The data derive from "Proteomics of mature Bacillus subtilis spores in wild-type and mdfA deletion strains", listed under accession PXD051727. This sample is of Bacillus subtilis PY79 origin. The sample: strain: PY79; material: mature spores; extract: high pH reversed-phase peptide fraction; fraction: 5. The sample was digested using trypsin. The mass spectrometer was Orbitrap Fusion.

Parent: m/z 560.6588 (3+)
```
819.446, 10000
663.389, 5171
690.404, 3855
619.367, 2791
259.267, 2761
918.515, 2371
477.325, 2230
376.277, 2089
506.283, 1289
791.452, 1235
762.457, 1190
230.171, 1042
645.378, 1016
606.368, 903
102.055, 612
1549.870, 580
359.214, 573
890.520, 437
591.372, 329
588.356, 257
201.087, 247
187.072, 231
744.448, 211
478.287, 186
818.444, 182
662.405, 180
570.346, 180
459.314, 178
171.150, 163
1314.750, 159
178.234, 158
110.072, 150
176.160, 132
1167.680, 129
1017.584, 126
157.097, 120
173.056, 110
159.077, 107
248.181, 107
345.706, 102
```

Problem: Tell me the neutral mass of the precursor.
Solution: 1678.955 Da, obtained as 3 × (m/z − 1.00728).

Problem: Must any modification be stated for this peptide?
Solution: Affirmative: a TMT 6/10/11-plex tag on the N-terminus and a TMT 6/10/11-plex tag on K11.

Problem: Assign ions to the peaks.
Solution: y1 at 376.277, y2 at 477.325, y3 at 606.368, y4 at 663.389, y5 at 762.457, b1 at 359.214, b2 at 506.283, b3 at 619.367, b4 at 690.404, b5 at 819.446, b6 at 918.515, b7 at 1017.584, y2-H2O at 459.314, y3-H2O at 588.356, y4-H2O at 645.378, y5-H2O at 744.448, a2 at 478.287, a3 at 591.372, a4 at 662.405, a5 at 791.452, a6 at 890.520, int(VG) at 157.097, int(GE-CO) at 159.077, int(GE) at 187.072, int(AE) at 201.087, Imm-E at 102.055, whole tag at 230.171

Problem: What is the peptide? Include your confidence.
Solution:
- [TMT6plex]-EFLAEVVGETK[TMT6plex] - 0.99

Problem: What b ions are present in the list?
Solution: b1, b2, b3, b4, b5, b6 and b7.